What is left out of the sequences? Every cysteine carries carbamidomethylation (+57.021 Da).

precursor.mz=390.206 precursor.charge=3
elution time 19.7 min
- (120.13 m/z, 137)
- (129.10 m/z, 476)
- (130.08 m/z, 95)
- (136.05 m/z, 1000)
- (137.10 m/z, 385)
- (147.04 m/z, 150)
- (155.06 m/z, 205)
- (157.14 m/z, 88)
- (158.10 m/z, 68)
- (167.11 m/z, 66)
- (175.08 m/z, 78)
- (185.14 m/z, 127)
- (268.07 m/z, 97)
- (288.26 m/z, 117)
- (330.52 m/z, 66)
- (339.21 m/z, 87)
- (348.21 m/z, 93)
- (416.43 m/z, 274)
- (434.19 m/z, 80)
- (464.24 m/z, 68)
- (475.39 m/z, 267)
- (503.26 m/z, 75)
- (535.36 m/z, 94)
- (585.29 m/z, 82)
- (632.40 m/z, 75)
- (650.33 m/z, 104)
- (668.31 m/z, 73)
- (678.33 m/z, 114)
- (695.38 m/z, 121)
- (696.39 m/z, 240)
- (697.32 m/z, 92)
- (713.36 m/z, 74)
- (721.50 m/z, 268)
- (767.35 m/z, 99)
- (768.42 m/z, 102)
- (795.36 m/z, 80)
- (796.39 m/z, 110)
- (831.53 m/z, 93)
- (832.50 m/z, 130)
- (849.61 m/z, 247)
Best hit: YGVQADR(+10)VDK(+8)
P(correct): 99%
Alternative assignments: none
Modified residues: a heavy SILAC label on R7 and a heavy SILAC label on K10; Chemical formula: C37[13C]12H79N9[15N]6O17; Calculated mass: 1167.6003 Da; Intensity explained: 41%; Bonds covered: 7 of 9; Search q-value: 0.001; From protein: Src substrate cortactin (CTTN, Q14247); Residues: 162-171; Neutral mass: 1167.596 Da; Residues the ladder does not order: G2-V3, V8-D9
Peak labels:
mz,ion
136.05,imm Y
416.43,y(7)-H2O 2+
721.50,y(6)
849.61,y(7)
155.06,y(1)
832.50,y(7)-NH3
185.14,y(3) 2+
650.33,y(5)
535.36,y(4)
503.26,y(9) 2+
632.40,y(5)-H2O

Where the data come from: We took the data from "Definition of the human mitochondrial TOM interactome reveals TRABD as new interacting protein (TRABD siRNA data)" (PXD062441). The analysed material came from Homo sapiens. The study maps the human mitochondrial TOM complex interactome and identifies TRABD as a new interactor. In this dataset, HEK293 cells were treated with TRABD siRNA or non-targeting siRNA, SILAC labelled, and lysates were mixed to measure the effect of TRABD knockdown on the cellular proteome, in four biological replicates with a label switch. Sample conditions: strain: HEK293 Flp-In T-REx; material: whole cell lysate; medium: SILAC DMEM high glucose with 10% dialyzed FBS; time: 72 h after siRNA transfection; silac mix: TRABD siRNA versus non-targeting siRNA. The sample was digested using trypsin. Run on Orbitrap Ascend, fragmented with HCD. Fragment m/z values are accurate only to about 0.5.